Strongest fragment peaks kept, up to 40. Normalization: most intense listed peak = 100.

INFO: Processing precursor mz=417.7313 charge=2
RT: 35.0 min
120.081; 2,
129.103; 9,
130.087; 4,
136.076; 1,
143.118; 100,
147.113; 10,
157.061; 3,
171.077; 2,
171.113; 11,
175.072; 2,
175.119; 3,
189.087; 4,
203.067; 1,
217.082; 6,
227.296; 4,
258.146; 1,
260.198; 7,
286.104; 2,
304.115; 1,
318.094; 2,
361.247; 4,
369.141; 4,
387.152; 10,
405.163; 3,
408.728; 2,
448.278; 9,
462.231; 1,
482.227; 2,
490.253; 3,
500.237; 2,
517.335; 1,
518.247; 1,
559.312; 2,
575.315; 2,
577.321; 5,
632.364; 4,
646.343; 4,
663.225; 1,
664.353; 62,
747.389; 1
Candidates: {"GISESTLK": 0.99}
Elemental formula: C35H63N9O14; Theoretical neutral mass: 833.4494 Da; Precursor error: -1.7 ppm; Explained intensity: 83%; Cleavages seen: 6 of 7; Neutral mass: 833.448 Da; Order taken from the database: G1-I2
Assigned peaks:
129.103 y(1)-H2O
130.087 y(1)-NH3
143.118 a(2)
147.113 y(1)
171.077 internal-ST-H2O
171.113 b(2)
189.087 internal-ST
217.082 internal-SE
258.146 b(3)
260.198 y(2)
286.104 internal-SES-H2O
304.115 internal-SES
361.247 y(3)
405.163 internal-SEST
408.728 p-H2O 2+
448.278 y(4)
559.312 y(5)-H2O
577.321 y(5)
646.343 y(6)-H2O
664.353 y(6)

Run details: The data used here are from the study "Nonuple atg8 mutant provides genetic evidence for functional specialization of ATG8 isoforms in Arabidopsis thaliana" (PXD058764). Sample from Arabidopsis thaliana. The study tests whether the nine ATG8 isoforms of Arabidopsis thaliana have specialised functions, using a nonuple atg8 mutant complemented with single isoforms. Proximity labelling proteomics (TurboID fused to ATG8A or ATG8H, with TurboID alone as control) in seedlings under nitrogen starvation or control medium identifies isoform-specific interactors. Recorded for this sample: strain: Col-0; material: seedlings, 7-day-old; extract: streptavidin pull-down of biotinylated proteins, on-bead trypsin digest. The protease here was trypsin. Setup: Orbitrap Exploris 480, HCD.